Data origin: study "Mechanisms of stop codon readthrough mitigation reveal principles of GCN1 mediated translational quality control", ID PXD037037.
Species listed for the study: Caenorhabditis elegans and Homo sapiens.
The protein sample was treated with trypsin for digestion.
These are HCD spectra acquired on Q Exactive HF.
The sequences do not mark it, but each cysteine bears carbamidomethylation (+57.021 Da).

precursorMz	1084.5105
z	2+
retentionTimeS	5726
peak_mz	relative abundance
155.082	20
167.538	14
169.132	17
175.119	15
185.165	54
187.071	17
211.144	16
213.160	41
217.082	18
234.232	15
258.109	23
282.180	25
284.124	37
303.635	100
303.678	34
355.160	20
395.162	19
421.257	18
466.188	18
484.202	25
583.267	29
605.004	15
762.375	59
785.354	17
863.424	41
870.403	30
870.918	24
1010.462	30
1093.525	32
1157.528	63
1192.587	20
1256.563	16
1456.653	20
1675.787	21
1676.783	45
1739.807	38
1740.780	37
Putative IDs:
  VISEPGEAEVFM(+15.99)TPEDFVR (almost certain)
Mods: oxidation on M12 | Chemical formula: C96H146N22O33S | Calculated mass: 2167.0143 Da | Error: -3.6 ppm | Matched intensity: 58% | Precursor neutral mass: 2167.006 Da
Labelled peaks: int. PG (155.082), y1 (175.119), a2 (185.165), int. GE (187.071), b2 (213.160), int. SE (217.082), int. GEA (258.109), b3-H2O (282.180), int. EPG (284.124), int. PGEA (355.160), y3 (421.257), int. PGEAE (484.202), y6 (762.375), y7 (863.424), y15^2 (870.403), y8 (1010.462), y9-CH4SO (1093.525), y9 (1157.528), y15-CH4SO (1675.787), y15 (1739.807)